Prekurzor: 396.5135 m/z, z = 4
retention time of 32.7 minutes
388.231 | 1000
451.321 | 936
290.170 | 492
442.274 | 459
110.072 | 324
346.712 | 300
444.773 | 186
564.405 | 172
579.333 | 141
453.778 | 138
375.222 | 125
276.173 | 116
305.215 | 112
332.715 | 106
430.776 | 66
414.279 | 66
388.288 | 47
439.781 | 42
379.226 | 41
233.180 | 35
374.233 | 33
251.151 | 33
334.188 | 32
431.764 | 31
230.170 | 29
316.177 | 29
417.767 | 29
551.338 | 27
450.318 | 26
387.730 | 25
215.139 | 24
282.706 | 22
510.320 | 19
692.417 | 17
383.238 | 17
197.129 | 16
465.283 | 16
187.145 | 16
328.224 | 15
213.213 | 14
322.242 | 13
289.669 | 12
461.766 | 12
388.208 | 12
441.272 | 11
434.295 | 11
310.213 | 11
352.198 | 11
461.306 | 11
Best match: [TMTpro]-HHLTLLLK[TMTpro] (confidence 99%)
Share of listed intensity explained: 84%
Bond coverage: 6 of 7
Taxon: Homo sapiens
Measured neutral mass: 1582.025 Da
Residues whose order the peaks leave open: T4-L5
Fragment annotation:
ion	m/z
b4-18^2	388.231
y1	451.321
b2^2	290.170
b1	442.274
H immonium	110.072
b3^2	346.712
b5-18^2	444.773
y2	564.405
b2	579.333
b5^2	453.778
intact tag	305.215
a1	414.279
internal HL	251.151
internal HLT-18	334.188
a2	551.338
internal LT	215.139
y2^2	282.706
b6^2	510.320
b3	692.417
internal LT-18	197.129
internal HLTL	465.283
internal LT-28	187.145
internal LTL	328.224
y1-17	434.295
internal LTL-18	310.213
internal HLT	352.198

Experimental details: Species sampled: Homo sapiens. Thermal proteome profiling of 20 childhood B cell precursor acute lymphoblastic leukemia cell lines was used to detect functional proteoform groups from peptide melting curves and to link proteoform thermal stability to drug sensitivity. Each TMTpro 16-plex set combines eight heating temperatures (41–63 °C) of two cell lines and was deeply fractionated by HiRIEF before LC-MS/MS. The sample: material: cells; health: childhood B cell precursor acute lymphoblastic leukemia; extract: soluble protein after heat treatment; fraction: 57. For digestion, trypsin was used. MS2 spectra: HCD, acquired on Q Exactive HF.